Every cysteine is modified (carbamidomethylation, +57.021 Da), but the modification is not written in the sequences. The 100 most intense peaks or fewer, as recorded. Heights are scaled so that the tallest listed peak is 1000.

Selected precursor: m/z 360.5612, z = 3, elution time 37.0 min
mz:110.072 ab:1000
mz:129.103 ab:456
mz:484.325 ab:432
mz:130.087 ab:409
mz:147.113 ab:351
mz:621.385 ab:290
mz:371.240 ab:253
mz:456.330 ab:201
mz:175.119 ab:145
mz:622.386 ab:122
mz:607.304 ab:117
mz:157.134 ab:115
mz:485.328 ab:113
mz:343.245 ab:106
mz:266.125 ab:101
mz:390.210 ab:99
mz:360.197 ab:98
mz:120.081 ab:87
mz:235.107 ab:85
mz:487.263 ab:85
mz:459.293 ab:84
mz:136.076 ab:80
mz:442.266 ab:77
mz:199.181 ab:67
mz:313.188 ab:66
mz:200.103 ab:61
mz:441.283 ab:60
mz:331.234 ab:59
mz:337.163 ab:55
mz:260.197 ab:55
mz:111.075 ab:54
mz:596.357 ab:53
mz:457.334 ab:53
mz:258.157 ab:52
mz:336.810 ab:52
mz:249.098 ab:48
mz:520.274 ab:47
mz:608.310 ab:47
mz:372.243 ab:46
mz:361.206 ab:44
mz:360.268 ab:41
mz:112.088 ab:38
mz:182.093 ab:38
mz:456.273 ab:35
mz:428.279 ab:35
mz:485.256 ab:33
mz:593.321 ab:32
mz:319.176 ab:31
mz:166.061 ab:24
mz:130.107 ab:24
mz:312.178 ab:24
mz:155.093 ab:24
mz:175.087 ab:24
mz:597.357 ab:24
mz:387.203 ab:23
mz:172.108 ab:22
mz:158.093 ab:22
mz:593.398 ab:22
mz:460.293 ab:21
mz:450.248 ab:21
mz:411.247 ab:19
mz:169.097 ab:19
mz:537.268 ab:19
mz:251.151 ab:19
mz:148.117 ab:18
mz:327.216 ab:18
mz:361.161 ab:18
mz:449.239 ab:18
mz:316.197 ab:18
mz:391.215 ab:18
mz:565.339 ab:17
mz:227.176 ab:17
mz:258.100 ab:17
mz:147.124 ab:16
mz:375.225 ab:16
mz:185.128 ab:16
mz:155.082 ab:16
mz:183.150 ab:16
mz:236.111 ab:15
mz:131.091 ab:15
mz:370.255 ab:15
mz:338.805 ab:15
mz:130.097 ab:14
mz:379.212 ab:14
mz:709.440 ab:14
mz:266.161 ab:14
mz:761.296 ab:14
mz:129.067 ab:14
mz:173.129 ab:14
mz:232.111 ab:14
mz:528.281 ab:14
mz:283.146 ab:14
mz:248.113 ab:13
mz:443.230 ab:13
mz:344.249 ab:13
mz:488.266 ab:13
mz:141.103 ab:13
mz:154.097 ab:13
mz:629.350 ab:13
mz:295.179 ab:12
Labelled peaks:
147.113	y1
260.197	y2
331.234	y3
459.293	y4
596.357	y5
709.440	y6
258.157	b2
371.240	b3
484.325	b4
621.385	b5
375.225	b6^2
129.103	y1-H2O
130.087	y1-NH3
441.283	y4-H2O
442.266	y4-NH3
343.245	a3
456.330	a4
157.134	int AI-CO
172.108	int QA-CO
185.128	int AI
199.181	int II-CO
200.103	int QA
227.176	int II
251.151	int IH
266.125	int HQ
313.188	int QAI
337.163	int HQA
379.212	int IHQ
450.248	int IHQA
110.072	immonium H
112.088	immonium R-NH3
111.075	immonium H M+1
130.107	y1-H2O M+1
131.091	y1-NH3 M+1
148.117	y1 M+1
344.249	a3 M+1
372.243	b3 M+1
457.334	a4 M+1
460.293	y4 M+1
485.328	b4 M+1
597.357	y5 M+1
622.386	b5 M+1
Candidate sequences:
  RTIIHQAIK (confidence 99%)
Modifications: none
Calculated mass: 1078.6611 Da
Error: +0.6 ppm
Intensity explained: 73%
Precursor neutral mass: 1078.662 Da

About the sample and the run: Organism of origin: Homo sapiens. The sample: strain: HEK293T; material: cells; method: Q Exactive, data-dependent MS/MS. Enzymatic digestion was performed using trypsin. How were the ions fragmented? By HCD.